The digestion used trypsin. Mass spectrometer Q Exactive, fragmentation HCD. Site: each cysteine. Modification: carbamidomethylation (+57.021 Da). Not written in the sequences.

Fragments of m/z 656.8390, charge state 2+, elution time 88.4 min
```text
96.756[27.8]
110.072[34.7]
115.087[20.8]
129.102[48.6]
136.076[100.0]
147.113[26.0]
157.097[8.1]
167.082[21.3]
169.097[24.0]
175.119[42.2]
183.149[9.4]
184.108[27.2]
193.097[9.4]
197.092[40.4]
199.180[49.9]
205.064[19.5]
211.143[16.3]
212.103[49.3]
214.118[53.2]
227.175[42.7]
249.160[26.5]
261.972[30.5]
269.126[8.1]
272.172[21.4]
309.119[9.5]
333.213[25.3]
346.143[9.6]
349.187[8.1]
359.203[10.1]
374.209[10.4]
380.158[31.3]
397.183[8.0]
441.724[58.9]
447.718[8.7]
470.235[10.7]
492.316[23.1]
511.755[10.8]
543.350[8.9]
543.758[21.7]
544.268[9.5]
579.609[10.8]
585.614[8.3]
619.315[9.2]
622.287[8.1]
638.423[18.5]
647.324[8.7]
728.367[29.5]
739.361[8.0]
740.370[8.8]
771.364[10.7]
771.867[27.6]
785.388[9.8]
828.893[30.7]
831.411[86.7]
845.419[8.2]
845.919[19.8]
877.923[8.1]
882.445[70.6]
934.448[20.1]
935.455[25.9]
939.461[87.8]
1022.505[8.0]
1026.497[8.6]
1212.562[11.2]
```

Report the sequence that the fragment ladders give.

The precursor, m/z 656.8390 with charge state 2+, has neutral mass 1311.663 Da.

y ions in order from the C-terminus, measured from water plus a proton (19.018):
y1 175.119: +156.101 = R
y2 272.172: +97.053 = P
y3 359.203: +87.031 = S
y 728.367: +369.164 = a stretch of undetermined residues
y 785.388: +57.021 = G
y 882.445: +97.057 = P
y 939.461: +57.016 = G
Final y -> MH+: 373.21 = a stretch of undetermined residues

b ladder (N-terminus first), start = proton (1.007):
b2 227.175: +226.168 = a gap consistent with L/I + L/I
b3 374.209: +147.034 = M(+15.99)

These singly charged ions give only part of the sequence: <226.168>M[Oxidation]GPG<369.164>SPR.

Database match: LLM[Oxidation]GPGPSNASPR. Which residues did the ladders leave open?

226.168 Da is LL, whose residues add up to 226.168.
369.164 Da is PSNA, whose residues add up to 369.165.
The peptide's calculated mass is 1311.661 Da.

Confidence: 99%
Fragment ions: 939.461 -> y10, 882.445 -> y9, 441.724 -> y9 2+, 199.180 -> a2, 212.103 -> internal GPG, 227.175 -> b2, 175.119 -> y1, 728.367 -> y7, 543.758 -> y11 2+, 272.172 -> y2, 511.755 -> y11-CH4SO 2+, 470.235 -> y10 2+, 374.209 -> b3, 359.203 -> y3, 785.388 -> y8, 1022.505 -> y11-CH4SO